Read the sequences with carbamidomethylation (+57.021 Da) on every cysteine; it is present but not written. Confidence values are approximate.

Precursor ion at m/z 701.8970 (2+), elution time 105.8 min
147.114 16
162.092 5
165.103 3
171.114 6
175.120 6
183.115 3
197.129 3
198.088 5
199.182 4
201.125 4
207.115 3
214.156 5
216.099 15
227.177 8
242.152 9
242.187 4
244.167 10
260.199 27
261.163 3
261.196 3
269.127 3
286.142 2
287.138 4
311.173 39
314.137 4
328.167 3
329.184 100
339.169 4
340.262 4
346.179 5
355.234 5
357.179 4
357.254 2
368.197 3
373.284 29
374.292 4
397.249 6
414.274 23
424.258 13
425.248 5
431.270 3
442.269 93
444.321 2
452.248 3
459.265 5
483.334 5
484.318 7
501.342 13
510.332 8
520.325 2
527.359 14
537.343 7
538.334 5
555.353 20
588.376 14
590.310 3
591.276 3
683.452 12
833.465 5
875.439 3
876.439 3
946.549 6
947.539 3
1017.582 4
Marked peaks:
ion	m/z
y1	147.11
y2	244.17
y3	357.25
y7	833.47
y8	946.55
y9	1017.58
b2	171.11
b4-H2O	368.20
Candidate: AVNTALMPTFLPK
Conf.: 0.90
Modifications: none | Monoisotopic mass: 1401.7690 Da | Explained intensity: 8% | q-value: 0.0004 | From protein: NEDD8-activating enzyme E1 regulatory subunit (101736100, A0A8R2ANG8) | Residues: 276-288 | Taxon: Bombyx mori | Order not shown by the fragments: A1-V2, N3-T4, M7-F10

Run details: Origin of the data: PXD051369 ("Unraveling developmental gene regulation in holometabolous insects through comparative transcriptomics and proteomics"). In terms of species, the sample is from Bombyx mori. Conditions of this sample: material: whole animal; time: egg, freshly laid (white); stage: egg. The proteins were cleaved with trypsin. For these measurements the instrument was Orbitrap Exploris 480 and fragmentation was done by HCD.